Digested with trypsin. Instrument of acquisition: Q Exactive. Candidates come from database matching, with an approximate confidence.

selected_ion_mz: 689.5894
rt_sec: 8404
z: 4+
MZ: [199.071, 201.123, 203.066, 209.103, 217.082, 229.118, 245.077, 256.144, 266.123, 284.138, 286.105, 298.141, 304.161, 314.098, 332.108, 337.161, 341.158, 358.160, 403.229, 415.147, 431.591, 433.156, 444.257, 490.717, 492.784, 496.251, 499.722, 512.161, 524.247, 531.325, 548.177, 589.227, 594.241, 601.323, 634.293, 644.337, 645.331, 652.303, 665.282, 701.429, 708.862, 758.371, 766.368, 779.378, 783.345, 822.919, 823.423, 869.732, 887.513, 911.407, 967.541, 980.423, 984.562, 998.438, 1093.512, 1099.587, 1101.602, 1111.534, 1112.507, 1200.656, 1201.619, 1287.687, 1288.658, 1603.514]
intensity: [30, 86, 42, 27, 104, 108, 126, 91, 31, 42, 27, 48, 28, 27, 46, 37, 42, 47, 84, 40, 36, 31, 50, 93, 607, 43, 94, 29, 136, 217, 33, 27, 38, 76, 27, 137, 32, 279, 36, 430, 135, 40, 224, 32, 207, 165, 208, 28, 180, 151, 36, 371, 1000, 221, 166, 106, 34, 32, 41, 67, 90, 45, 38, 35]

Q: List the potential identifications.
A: DSIAHQMQSILDESTDPWGIKVER
Certainty: secure, 99%

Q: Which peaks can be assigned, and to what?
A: 199.071 = internal-ES-H2O | 201.123 = internal-SI | 203.066 = b2 | 209.103 = internal-AH | 217.082 = internal-ES | 229.118 = internal-LD | 245.077 = internal-DE | 256.144 = internal-PW-CO | 266.123 = internal-HQ | 284.138 = internal-PW | 298.141 = b3-H2O | 304.161 = y2 | 314.098 = internal-DES-H2O | 332.108 = internal-DES | 337.161 = internal-AHQ | 341.158 = internal-PWG | 358.160 = internal-LDE | 403.229 = y3 | 433.156 = internal-DEST | 444.257 = y7++ | 490.717 = b9-H2O++ | 492.784 = y8++ | 496.251 = a5 | 499.722 = b9++ | 524.247 = b5 | 531.325 = y4 | 634.293 = b6-H2O | 644.337 = y11++ | 652.303 = b6 | 701.429 = y6 | 708.862 = y12++ | 766.368 = y13++ | 783.345 = b7 | 822.919 = y14++ | 823.423 = y14++ M+1 | 887.513 = y7 | 911.407 = b8 | 967.541 = y8-NH3 | 980.423 = b9-H2O | 984.562 = y8 | 998.438 = b9 | 1093.512 = b10-H2O | 1099.587 = y9 | 1111.534 = b10